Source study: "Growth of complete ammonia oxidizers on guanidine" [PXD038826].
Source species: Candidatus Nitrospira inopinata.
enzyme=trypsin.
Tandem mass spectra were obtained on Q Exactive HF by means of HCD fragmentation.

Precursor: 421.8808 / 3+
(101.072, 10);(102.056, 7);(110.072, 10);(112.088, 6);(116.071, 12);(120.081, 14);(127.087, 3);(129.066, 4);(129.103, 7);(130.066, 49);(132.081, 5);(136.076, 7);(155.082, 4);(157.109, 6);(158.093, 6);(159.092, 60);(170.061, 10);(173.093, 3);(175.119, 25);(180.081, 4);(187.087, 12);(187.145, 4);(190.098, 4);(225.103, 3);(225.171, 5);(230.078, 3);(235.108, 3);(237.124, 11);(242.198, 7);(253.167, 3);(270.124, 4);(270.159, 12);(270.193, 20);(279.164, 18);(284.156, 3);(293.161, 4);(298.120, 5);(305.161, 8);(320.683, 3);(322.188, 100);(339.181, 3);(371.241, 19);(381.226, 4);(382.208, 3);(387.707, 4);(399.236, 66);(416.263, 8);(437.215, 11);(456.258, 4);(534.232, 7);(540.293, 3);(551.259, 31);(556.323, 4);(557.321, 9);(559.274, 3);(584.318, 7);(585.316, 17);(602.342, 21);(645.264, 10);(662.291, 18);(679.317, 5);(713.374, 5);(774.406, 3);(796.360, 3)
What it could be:
1. RLEWQNDFR (probable)
Monoisotopic mass: 1262.6156 Da
Precursor mass error: +3.9 ppm
Matched intensity: 64%
Ions assigned:
- Imm-Q, 101.07
- Imm-E, 102.06
- Imm-R-NH3, 112.09
- Imm-F, 120.08
- b2-NH3^2, 127.09
- y1-H2O, 157.11
- y1-NH3, 158.09
- Imm-W, 159.09
- y1, 175.12
- int ND, 230.08
- a2, 242.20
- b2-NH3, 253.17
- b2, 270.19
- b4-H2O^2, 284.16
- b4^2, 293.16
- y2-NH3, 305.16
- y2, 322.19
- a3, 371.24
- b3-H2O, 381.23
- b3-NH3, 382.21
- b3, 399.24
- y3, 437.22
- y4-NH3, 534.23
- y4, 551.26
- a4, 557.32
- b4, 585.32
- y5-NH3, 662.29
- y5, 679.32
- b5, 713.37